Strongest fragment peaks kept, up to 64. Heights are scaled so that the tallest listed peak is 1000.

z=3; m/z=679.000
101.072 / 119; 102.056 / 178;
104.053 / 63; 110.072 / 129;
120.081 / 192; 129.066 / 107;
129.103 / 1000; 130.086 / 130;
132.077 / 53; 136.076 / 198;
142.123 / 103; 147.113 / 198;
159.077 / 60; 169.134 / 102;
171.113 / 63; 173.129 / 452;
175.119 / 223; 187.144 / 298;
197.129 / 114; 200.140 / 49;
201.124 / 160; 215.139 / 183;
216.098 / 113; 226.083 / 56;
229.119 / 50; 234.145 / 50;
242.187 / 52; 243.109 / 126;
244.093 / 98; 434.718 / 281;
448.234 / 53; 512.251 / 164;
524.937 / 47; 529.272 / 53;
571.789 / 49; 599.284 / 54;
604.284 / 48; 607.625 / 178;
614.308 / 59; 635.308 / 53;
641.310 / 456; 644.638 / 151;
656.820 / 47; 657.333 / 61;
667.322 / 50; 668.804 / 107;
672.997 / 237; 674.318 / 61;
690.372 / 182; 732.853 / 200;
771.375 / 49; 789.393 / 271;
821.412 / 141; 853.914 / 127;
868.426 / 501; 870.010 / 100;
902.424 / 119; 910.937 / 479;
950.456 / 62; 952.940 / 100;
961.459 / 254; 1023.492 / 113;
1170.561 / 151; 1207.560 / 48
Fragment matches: imm(Q) (101.07), imm(E) (102.06), imm(M) (104.05), y1 (175.12), a2 (187.14), b2-H2O (197.13), b2 (215.14), y3 (448.23), b10-NH3²⁺ (599.28), y9²⁺ (604.28), y14³⁺ (607.63), y15³⁺ (641.31), y10²⁺ (668.80), precursor-H2O³⁺ (673.00), y5 (690.37), y11²⁺ (732.85), y12²⁺ (789.39), y6 (821.41), y13²⁺ (853.91), y14-NH3²⁺ (902.42), y14²⁺ (910.94), y7 (950.46), y15-NH3²⁺ (952.94), y15²⁺ (961.46), y9 (1207.56)
Rank 1: LTNELKEEQEMNKC(cam)LR, 0.90
Modified residues: carbamidomethylation on C14
Monoisotopic mass: 2033.9874 Da
Intensity explained: 44%
Source protein: BRCA1-associated protein (BRAP, Q7Z569)
Species: Homo sapiens

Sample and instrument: The sample is from Homo sapiens. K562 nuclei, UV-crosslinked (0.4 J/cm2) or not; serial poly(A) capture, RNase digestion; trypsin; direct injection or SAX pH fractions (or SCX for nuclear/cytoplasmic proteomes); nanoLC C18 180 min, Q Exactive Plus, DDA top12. Sample details: strain: K562; material: cytoplasmic fraction; extract: total protein; method: nanoLC-MS/MS Q Exactive Plus, data-dependent. Proteolysis was carried out with trypsin. These are HCD spectra.